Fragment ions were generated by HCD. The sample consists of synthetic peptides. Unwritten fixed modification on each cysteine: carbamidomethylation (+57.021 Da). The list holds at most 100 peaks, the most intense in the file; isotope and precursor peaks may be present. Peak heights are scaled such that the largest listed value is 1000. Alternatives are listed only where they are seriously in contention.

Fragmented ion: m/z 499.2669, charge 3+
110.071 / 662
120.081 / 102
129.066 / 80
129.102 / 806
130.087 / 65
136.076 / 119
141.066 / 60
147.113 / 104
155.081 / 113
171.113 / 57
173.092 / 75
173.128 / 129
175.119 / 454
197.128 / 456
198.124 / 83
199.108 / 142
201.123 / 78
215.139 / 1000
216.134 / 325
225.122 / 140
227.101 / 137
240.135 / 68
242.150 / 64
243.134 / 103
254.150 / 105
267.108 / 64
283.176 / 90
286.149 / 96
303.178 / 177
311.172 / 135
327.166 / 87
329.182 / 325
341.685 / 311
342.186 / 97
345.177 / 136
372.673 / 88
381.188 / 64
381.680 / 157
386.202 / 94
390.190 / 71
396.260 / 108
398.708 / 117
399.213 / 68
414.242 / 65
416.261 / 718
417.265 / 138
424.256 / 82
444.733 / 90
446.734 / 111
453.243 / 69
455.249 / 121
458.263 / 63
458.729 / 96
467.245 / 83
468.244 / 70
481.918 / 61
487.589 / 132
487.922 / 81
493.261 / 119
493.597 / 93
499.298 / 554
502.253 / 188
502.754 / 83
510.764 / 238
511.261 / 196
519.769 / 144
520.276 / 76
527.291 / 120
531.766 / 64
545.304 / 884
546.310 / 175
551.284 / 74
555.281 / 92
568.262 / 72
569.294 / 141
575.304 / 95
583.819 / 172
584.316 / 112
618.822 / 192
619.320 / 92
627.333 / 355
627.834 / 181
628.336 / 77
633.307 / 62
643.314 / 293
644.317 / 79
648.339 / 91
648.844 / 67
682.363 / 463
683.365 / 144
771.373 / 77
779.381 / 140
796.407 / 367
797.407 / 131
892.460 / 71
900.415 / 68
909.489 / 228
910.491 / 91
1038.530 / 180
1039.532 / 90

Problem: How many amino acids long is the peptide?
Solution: 12 residues in total.

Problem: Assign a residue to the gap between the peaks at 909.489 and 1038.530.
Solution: The peaks are 129.041 apart, matching glutamate (E) with residue mass 129.043.

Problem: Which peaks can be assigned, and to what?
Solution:
| m/z | ion |
|---|---|
| 175.12 | y1+ +R |
| 303.18 | y2+ +Q |
| 416.26 | y3+ +I |
| 545.30 | y4+ +E |
| 682.36 | y5+ +H |
| 341.69 | y5++ |
| 796.41 | y6+ +N |
| 398.71 | y6++ |
| 909.49 | y7+ +L |
| 455.25 | y7++ |
| 1038.53 | y8+ +E |
| 519.77 | y8++ |
| 583.82 | y9++ +K |
| 627.33 | y10++ +S |
| 243.13 | b2+ +EL |
| 458.26 | b4+ +SK |
| 286.15 | y2-NH3+ |
| 527.29 | y4-H2O+ |
| 779.38 | y6-NH3+ |
| 390.19 | y6-NH3++ |
| 892.46 | y7-NH3+ |
| 446.73 | y7-NH3++ |
| 510.76 | y8-H2O++ |
| 575.30 | y9-NH3++ |
| 618.82 | y10-NH3++ |
| 225.12 | b2-H2O+ |
| 569.29 | b5-H2O+ |
| 467.25 | b8-H2O++ |
| 531.77 | b9-H2O++ |
| 215.14 | a2+ |
| 493.26 | parent-H2O+++ |
| 173.13 | int(LS-CO) |
| 198.12 | int(SK-H2O) |
| 201.12 | int(LS) |
| 216.13 | int(SK) |
| 242.15 | int(IQ) |
| 267.11 | int(HE) |
| 327.17 | int(SKE-H2O) |
| 345.18 | int(SKE) |
| 110.07 | Imm-H |
| 342.19 | y5++ iso1 |
| 399.21 | y6++ iso1 |
| 417.27 | y3+ iso1 |
| 493.60 | parent-H2O+++ iso1 |
| 511.26 | y8-H2O++ iso1 |
| 520.28 | y8++ iso1 |
| 546.31 | y4+ iso1 |
| 584.32 | y9++ iso1 |
| 619.32 | y10-NH3++ iso1 |
| 627.83 | y10++ iso1 |
| 628.34 | y10++ iso2 |
| 683.37 | y5+ iso1 |
| 797.41 | y6+ iso1 |
| 910.49 | y7+ iso1 |
| 1039.53 | y8+ iso1 |

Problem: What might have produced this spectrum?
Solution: ELSKELNHEIQR
P(correct): 99%
Other contenders: none close

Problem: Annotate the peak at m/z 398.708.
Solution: Assignment for m/z 398.708: y6++, i.e. the last 6 residues (NHEIQR), charge 2+.

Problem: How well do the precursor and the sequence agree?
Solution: The computed m/z is 499.2670; the error is therefore -0.1 ppm.

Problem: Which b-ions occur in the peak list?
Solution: b2 and b4.

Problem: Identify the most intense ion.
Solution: The peak at m/z 215.139 belongs to a2+, i.e. the first 2 residues (EL), charge 1+, minus CO.